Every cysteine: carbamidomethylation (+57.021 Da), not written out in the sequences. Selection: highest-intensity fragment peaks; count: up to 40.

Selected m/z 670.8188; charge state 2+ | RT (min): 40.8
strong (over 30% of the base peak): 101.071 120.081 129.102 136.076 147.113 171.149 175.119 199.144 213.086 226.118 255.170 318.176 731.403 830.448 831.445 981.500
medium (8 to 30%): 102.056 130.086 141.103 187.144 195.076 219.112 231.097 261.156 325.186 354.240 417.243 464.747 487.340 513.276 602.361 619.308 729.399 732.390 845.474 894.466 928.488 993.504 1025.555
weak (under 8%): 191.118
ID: [Acetyl]-STESYEDAIKR
Estimated probability: 99%
Modified residues: acetylation on the N-terminus; Theoretical neutral mass: 1339.6256 Da; Precursor error: -1.9 ppm; Bond coverage: 6 of 10; Neutral mass: 1339.623 Da
Peak assignments: 102.06 (a1) | 136.08 (Y immonium) | 175.12 (y1) | 213.09 (b2-H2O) | 231.10 (b2) | 602.36 (y5) | 731.40 (y6) | 894.47 (y7) | 981.50 (y8)

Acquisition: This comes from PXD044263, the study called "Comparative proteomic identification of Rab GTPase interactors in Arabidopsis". The sample comes from Arabidopsis thaliana. Sample conditions: strain: Col-0; material: roots; treatment: naphthyl acetic acid; dose: 5 µM; time: 3 days after treatment (17 days growth); medium: 0.3x Murashige and Skoog, 1% sucrose, liquid; extract: anti-GFP co-immunoprecipitation of crosslinked microsomes. The proteins were cleaved with trypsin. Instrument for these spectra: Q Exactive.